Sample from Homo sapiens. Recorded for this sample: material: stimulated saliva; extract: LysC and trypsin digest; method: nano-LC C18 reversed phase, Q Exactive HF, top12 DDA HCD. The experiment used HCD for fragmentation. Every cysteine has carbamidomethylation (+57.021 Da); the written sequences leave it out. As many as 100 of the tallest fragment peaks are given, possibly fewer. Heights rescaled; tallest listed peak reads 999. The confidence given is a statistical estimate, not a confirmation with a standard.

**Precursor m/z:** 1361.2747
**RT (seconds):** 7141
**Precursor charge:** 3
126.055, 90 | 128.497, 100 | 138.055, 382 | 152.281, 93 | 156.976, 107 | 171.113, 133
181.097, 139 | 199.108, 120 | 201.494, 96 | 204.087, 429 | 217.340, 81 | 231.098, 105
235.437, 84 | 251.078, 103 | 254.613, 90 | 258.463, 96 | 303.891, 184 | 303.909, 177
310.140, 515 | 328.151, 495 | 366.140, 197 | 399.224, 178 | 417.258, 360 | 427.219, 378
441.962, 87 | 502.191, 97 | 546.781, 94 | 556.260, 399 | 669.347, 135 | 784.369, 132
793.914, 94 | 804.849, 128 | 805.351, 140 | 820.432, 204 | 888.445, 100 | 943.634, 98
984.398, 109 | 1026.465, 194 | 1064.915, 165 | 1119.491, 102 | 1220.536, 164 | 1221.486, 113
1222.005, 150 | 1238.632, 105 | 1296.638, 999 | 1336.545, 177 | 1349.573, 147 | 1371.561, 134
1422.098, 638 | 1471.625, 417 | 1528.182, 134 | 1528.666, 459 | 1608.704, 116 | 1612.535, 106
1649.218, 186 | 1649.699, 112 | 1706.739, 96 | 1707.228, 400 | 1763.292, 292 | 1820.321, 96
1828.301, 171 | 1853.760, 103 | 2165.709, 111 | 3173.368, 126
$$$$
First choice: PTEVELDNQIVTATQSNICDEDSATETCYTYDRNK isolated at M+1
Chance of being right: 0.90
Not ruled out: none in contention
Calculated mass: 4079.7848 Da | Share of listed intensity explained: 53% | Organism: Homo sapiens | Neutral mass: 4080.802 Da (M+1 peak)
Annotation:
y(24)^2 1422.098
b(3)-H2O 310.140
b(3) 328.151
y(25)^2 1471.625
y(29)^2 iso1 1707.228
b(5) 556.260
b(4) 427.219
y(3) 417.258
y(30)^2 1763.292
b(9) 1026.465
y(28)^2 1649.218
a(4) 399.224
y(9) 1220.536
y(10) 1349.573
y(13)^2 iso1 805.351
b(2)-H2O 181.097
b(6) 669.347
y(26)^2 1528.182
y(23)^2 1371.561
a(2) 171.113
b(7) 784.369
y(13)^2 804.849
b(2) 199.108
y(13) 1608.704
y(20)^2 1221.486
y(16)^2 984.398
int. TE 231.098
b(11) 1238.632
y(8) 1119.491
y(29)^2 1706.739